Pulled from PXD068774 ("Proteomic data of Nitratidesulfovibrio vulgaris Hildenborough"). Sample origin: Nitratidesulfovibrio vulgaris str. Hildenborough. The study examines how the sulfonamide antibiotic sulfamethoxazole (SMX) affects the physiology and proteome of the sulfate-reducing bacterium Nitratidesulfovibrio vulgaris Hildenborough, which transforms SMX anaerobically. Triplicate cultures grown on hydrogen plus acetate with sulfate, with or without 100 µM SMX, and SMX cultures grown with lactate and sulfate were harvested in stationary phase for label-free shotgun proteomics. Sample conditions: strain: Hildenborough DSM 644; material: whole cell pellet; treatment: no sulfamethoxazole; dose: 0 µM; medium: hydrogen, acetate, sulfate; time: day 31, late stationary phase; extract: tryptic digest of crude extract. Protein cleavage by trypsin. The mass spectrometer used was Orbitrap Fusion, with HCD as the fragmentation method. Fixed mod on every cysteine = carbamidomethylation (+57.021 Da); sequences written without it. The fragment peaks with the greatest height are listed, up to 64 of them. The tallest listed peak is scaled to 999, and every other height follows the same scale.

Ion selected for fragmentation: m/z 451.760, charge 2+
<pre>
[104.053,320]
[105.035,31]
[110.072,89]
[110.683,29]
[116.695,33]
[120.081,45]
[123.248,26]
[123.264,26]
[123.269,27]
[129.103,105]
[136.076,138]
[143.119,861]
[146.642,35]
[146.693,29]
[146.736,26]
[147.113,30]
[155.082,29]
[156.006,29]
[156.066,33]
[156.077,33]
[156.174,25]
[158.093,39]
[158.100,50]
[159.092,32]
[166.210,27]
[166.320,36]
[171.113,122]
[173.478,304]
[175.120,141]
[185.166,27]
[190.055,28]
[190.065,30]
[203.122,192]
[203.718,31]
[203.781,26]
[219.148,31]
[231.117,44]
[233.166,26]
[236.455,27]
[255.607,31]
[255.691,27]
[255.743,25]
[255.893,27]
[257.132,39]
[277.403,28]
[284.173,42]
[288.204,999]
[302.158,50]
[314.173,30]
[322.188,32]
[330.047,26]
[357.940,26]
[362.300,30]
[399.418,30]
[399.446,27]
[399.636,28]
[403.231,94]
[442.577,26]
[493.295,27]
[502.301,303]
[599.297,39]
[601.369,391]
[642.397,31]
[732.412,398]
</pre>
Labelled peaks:
y1: 175.120
y2: 288.204
y3: 403.231
y4: 502.301
y5: 601.369
y6: 732.412
b2: 171.113
b3: 302.158
y1-NH3: 158.093
a2: 143.119
int. MV-CO: 203.122
int. MV: 231.117
int. VVD: 314.173
immonium M: 104.053
Possible identities:
  GLMVVDIR: near certain
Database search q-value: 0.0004; Source protein: Exopolysaccharide biosynthesis protein, putative (DVU_0327, Q72F87); Protein positions: 188-195; Protein's organism: Nitratidesulfovibrio vulgaris; Precursor neutral mass: 901.505 Da; Stretches of unproven order: G1-L2